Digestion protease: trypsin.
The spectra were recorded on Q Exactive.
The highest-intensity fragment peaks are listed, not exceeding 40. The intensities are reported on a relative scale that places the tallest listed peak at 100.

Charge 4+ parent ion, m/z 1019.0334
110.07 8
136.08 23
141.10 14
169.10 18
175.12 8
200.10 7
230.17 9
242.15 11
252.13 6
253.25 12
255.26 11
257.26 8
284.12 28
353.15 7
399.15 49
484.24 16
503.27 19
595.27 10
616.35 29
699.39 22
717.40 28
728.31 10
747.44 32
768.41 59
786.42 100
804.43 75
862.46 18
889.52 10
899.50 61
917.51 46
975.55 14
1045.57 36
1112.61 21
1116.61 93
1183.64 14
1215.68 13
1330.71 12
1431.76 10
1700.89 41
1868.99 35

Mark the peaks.
175.12 y(1) +R; 747.44 y(7); 862.46 y(8) +D; 975.55 y(9) +L; 1112.61 y(10) +H; 1183.64 y(11) +A; 1330.71 y(12) +F; 1431.76 y(13) +T; 1700.89 y(16) +PAT; 1868.99 y(18) +PA; 503.27 b(3) +[TMT6plex]-EGS; 616.35 b(4) +I; 717.40 b(5) +T; 804.43 b(6) +S; 917.51 b(7) +I; 1045.57 b(8) +Q; 1116.61 b(9) +A; 1215.68 b(10) +V; 699.39 b(5)-H2O; 786.42 b(6)-H2O; 899.50 b(7)-H2O; 889.52 a(7); 141.10 int(PA-CO); 169.10 int(PA); 200.10 int(QA); 242.15 int(IQ); 284.12 int(PAD); 399.15 int(PADD); 110.07 H immonium; 136.08 Y immonium; 230.17 cleaved tag

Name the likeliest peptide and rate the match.
[TMT6plex]-EGSITSIQAVYVPADDLTDPAPATTFAHLDATTVLSR
Match confidence: 0.99